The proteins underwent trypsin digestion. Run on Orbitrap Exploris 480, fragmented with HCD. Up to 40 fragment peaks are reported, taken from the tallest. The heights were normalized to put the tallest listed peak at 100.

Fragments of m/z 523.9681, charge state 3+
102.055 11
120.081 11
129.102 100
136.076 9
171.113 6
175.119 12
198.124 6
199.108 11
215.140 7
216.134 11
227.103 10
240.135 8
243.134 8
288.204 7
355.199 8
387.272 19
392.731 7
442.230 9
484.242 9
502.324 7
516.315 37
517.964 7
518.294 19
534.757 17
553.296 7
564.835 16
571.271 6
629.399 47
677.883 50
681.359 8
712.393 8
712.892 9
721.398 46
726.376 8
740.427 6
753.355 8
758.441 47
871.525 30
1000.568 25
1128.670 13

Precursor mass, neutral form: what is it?
1568.882 Da, calculated as (m/z − 1.00728) × 3.

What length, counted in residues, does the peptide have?
Length: 13 residues.

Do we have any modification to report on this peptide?
Modifications to report: none.

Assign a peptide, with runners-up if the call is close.
#1 KSPEKEIELEVLR (secure)

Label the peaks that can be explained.
175.119 is y1, 288.204 is y2, 387.272 is y3, 516.315 is y4, 629.399 is y5, 758.441 is y6, 871.525 is y7, 1000.568 is y8, 1128.670 is y9, 564.835 is y9 2+, 677.883 is y11 2+, 721.398 is y12 2+, 216.134 is b2, 442.230 is b4, 740.427 is y6-H2O, 712.393 is y12-H2O 2+, 712.892 is y12-NH3 2+, 198.124 is b2-H2O, 199.108 is b2-NH3, 553.296 is b5-NH3, 681.359 is b6-H2O, 517.964 is prec-H2O 3+, 518.294 is prec-NH3 3+, 215.140 is int(EI-CO), 227.103 is int(PE), 243.134 is int(EI), 355.199 is int(PEK), 484.242 is int(PEKE), 102.055 is imm. E